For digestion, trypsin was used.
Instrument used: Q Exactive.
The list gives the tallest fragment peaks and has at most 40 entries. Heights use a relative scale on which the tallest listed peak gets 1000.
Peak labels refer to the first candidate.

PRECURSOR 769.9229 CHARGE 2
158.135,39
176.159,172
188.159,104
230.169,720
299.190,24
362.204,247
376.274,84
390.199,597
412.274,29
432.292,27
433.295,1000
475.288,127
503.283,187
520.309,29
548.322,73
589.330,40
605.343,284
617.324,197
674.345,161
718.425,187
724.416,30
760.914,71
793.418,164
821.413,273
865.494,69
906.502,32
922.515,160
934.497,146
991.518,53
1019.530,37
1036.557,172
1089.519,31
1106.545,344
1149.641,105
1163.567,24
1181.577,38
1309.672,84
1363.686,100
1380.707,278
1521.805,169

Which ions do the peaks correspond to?
230.169 (tag ion) | 362.204 (a1) | 376.274 (y1) | 390.199 (b1) | 433.295 (y2) | 475.288 (a2) | 503.283 (b2) | 548.322 (y3) | 589.330 (a3) | 605.343 (y4) | 617.324 (b3) | 674.345 (b4) | 718.425 (y5) | 760.914 (precursor-H2O²⁺) | 793.418 (a5) | 821.413 (b5) | 865.494 (y6) | 906.502 (a6) | 922.515 (y7) | 934.497 (b6) | 991.518 (b7) | 1019.530 (y8-NH3) | 1036.557 (y8) | 1089.519 (b8-NH3) | 1106.545 (b8) | 1149.641 (y9) | 1163.567 (b9)

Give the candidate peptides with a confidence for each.
(+229.16)-C(+57.02)INGFLGDGK(+229.16) (high)